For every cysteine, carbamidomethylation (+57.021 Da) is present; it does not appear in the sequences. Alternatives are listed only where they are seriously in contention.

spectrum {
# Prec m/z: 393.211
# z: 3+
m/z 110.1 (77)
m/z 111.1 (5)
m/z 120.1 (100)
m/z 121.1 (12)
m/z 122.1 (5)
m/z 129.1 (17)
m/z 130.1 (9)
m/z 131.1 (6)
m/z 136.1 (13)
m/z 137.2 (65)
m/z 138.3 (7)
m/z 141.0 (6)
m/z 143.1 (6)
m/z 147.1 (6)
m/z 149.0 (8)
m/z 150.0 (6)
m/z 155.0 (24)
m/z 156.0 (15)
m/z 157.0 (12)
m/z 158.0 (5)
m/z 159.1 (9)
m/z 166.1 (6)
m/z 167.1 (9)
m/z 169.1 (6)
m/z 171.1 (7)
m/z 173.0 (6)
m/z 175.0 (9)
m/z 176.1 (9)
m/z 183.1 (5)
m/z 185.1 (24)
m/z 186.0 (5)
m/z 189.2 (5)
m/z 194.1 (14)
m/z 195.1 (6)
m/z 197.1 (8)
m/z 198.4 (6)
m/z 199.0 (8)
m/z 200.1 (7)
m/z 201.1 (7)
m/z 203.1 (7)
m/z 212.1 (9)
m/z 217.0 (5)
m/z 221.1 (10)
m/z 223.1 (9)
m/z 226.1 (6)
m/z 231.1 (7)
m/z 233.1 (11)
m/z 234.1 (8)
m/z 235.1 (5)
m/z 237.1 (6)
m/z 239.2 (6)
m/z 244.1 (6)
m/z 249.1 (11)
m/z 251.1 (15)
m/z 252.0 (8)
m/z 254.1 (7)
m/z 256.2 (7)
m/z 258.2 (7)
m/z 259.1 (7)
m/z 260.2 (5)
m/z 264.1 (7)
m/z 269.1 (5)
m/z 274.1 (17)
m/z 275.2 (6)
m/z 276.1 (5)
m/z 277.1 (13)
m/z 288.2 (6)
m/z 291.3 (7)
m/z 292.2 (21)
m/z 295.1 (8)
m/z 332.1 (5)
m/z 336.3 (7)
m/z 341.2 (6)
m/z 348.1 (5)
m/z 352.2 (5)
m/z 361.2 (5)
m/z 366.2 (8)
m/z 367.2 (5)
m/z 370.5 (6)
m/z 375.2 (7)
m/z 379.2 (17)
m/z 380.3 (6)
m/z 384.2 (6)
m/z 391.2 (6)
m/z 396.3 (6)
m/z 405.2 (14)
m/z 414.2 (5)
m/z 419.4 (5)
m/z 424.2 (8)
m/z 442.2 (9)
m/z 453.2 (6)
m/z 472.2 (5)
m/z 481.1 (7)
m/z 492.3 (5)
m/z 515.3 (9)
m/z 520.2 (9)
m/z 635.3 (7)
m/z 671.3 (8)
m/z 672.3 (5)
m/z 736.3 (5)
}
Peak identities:
mz,ion
155.0,y1 +K(+8.01)
292.2,y2 +H
405.2,y3 +L
520.2,y4 +D
635.3,y5 +D
194.1,b2 +K(+8.01)G
295.1,b3 +T
137.2,y1-H2O
274.1,y2-H2O
176.1,b2-H2O
277.1,b3-H2O
442.2,b4 or y7++
110.1,Imm-H
120.1,Imm-F
Leading candidate: K(+8.01)GTFTDDLHK(+8.01) - near certain
Modifications: a heavy SILAC label on K1 and a heavy SILAC label on K10 | Bond coverage: 7 of 9 | Observed mass: 1176.611 Da | Residues whose order the peaks leave open: K1-G2, F4-T5

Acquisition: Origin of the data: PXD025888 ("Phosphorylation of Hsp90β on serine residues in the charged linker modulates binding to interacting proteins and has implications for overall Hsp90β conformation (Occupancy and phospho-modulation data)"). Sampled organism(s): Homo sapiens. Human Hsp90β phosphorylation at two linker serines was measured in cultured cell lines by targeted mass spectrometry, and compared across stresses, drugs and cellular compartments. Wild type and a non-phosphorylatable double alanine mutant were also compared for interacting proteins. MS instrument: Orbitrap Fusion. Fragment tolerance: 0.5 m/z.